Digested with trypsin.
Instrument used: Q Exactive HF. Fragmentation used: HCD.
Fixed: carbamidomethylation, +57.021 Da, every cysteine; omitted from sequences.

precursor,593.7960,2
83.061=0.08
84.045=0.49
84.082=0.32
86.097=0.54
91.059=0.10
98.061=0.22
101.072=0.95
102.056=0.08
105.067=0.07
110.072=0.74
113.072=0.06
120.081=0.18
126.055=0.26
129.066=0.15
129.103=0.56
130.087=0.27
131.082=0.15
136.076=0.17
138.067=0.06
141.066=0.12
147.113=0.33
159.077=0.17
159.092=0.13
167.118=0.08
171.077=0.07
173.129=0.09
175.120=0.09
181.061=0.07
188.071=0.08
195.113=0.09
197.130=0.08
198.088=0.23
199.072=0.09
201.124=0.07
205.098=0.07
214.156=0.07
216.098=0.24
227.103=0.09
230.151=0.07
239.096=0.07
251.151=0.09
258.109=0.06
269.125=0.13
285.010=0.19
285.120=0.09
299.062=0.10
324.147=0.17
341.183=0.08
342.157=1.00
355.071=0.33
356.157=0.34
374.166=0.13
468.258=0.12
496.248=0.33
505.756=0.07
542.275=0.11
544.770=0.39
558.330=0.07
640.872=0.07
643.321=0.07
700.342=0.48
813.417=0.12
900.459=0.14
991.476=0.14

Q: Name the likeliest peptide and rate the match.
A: ASQSIGTSIHW (0.99)

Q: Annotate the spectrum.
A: 84.045 imm Q-17 | 86.097 imm L/I | 101.072 imm Q | 110.072 imm H | 131.082 a2 | 141.066 b2-18 | 159.077 b2 | 159.092 imm W | 205.098 y1 | 269.125 b3-18 | 324.147 y2-18 | 342.157 y2 | 356.157 b4-18 | 374.166 b4 | 505.756 y9-18^2+ | 542.275 y4 | 643.321 y5 | 700.342 y6 | 900.459 y8

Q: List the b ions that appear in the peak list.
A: b2 and b4.

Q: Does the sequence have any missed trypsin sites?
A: No missed cleavages.